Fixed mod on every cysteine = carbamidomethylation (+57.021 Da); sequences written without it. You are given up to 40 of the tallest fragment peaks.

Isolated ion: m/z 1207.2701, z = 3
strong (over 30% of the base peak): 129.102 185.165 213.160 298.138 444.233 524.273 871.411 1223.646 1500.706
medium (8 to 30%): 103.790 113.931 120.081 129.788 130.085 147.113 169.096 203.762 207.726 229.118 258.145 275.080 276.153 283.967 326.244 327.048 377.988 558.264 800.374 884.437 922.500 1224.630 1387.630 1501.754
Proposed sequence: VLLYKDTFENPAEVESATLLNCLQAFETFEK (0.90)
Modified residues: only the fixed ones; Chemical formula: C164H251N37O53S; Calculated monoisotopic mass: 3618.7804 Da; Explained intensity: 69%; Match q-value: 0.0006; Protein: Oligopeptidase F (pepF, A0A0B7GXV6); Protein positions: 43-73; Order not shown by the fragments: V1-L2, Y4-N10, P11-Q24, F26-E27, T28-F29
Peak assignments:
PAE internal	298.14
b2	213.16
a2	185.17
y4	524.27
b10	1223.65
y7	871.41
y1-H2O	129.10
y6	800.37
b3	326.24
y1	147.11
y2	276.15
Imm-F	120.08
y2-H2O	258.15
y15-NH3++	884.44
NC internal	275.08
PA internal	169.10
EV internal	229.12
y1-NH3	130.09

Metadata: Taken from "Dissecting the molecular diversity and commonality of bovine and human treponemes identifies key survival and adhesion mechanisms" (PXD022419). Experimental condition: material: cell pellet. Digestion enzyme: trypsin. For these measurements the instrument was Q Exactive.